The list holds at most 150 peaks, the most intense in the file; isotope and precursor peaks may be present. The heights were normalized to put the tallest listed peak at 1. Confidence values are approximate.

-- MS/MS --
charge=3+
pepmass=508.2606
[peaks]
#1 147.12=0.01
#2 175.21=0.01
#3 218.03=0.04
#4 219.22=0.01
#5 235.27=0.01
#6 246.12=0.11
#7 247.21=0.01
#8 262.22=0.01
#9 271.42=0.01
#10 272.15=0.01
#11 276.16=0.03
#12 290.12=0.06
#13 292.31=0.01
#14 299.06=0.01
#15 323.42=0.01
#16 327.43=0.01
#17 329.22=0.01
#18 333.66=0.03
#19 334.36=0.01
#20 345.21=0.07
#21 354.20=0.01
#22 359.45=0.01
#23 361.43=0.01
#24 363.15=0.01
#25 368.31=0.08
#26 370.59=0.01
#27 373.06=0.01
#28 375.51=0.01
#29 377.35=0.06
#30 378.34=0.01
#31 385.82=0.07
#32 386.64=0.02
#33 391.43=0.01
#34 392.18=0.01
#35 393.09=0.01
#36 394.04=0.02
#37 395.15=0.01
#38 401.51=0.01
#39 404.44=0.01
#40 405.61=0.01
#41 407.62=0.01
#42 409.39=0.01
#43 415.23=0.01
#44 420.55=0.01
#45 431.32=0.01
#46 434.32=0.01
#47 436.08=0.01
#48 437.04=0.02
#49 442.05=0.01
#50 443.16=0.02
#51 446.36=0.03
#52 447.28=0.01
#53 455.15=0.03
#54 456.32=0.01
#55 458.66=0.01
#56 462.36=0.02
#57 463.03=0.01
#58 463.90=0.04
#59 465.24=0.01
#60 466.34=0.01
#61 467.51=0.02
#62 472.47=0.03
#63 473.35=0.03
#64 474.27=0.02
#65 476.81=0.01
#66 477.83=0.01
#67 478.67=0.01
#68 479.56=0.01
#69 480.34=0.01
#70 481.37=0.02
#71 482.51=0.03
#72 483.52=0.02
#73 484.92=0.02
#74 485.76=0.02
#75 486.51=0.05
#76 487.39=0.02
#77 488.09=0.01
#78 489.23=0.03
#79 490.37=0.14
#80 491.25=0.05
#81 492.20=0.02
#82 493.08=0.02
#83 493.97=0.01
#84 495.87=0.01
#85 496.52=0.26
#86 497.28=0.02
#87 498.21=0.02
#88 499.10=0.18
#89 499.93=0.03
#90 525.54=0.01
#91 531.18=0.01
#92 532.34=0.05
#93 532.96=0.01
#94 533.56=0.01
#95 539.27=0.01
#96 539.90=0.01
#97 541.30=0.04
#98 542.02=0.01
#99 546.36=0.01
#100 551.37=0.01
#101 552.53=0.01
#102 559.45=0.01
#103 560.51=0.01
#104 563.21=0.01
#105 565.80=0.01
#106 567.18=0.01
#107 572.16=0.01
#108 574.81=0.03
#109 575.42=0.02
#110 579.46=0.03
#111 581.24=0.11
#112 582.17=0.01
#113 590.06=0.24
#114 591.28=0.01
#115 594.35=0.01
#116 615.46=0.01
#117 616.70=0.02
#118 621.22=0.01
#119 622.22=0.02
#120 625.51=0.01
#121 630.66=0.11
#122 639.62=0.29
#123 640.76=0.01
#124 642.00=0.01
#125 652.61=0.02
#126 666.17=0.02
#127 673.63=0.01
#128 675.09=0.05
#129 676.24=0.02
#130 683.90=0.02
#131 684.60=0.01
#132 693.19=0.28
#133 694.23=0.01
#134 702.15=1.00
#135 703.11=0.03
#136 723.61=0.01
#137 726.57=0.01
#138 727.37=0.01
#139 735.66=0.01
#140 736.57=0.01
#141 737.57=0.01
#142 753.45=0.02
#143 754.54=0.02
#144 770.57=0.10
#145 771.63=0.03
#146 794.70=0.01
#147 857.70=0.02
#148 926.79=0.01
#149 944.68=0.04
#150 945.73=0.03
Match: C[Propionamide]AVPHSSPNLAEVK, probability 70%
What each peak is: 639.62: y12++ or b12++, 590.06: y11++, 630.66: y12-H2O++ or b12-H2O++, 581.24: y11-H2O++ or y11-NH3++, 246.12: b2+ or y2+, 770.57: y7+, 385.82: y7++, 345.21: b3+, 675.09: y13++, 944.68: y9+, 771.63: y7+ iso1, 446.36: y4+, 574.81: b11++, 945.73: y9+ iso1, 579.46: b5+, 447.28: y4+ iso1

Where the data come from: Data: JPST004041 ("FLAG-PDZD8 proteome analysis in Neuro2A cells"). The sample analysed here came from Mus musculus. Sample details: strain: Neuro2A; material: cells; extract: anti-FLAG immunoprecipitate, SDS-PAGE. The protein sample was treated with trypsin for digestion. MS instrument: LTQ Orbitrap. Fragment tolerance: 0.5 m/z.